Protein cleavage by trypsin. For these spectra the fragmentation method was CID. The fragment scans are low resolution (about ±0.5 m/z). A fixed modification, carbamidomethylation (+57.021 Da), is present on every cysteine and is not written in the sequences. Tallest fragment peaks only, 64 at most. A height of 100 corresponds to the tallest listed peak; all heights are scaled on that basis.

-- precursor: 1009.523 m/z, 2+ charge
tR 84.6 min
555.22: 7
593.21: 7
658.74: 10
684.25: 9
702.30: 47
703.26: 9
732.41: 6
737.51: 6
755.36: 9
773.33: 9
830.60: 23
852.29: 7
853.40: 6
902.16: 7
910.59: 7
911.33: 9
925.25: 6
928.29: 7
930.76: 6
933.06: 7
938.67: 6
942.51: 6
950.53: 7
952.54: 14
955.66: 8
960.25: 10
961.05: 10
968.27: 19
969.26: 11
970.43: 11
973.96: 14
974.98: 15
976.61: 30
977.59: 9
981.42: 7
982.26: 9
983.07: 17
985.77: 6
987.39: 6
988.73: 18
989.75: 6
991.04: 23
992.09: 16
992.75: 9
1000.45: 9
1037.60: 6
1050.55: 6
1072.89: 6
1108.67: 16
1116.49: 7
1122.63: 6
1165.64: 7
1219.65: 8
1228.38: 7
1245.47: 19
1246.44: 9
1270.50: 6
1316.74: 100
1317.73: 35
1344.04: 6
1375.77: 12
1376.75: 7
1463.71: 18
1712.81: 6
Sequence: AATDPVFPPGIVDVYGIMR, probability 99%
Calculated mass: 2017.0343 Da
Explained intensity: 42%
Backbone bonds with an ion: 10 of 18
Neutral mass: 2017.031 Da
Fragment ions: 555.22 b6; 658.74 y12++; 684.25 b7-H2O; 702.30 b7; 703.26 b7 M+1; 732.41 y13++; 830.60 y15++; 938.67 y17++; 952.54 y8; 973.96 y18++; 1000.45 precursor-H2O++; 1122.63 y10; 1165.64 b12; 1219.65 y11; 1316.74 y12; 1317.73 y12 M+1; 1463.71 y13; 1712.81 b17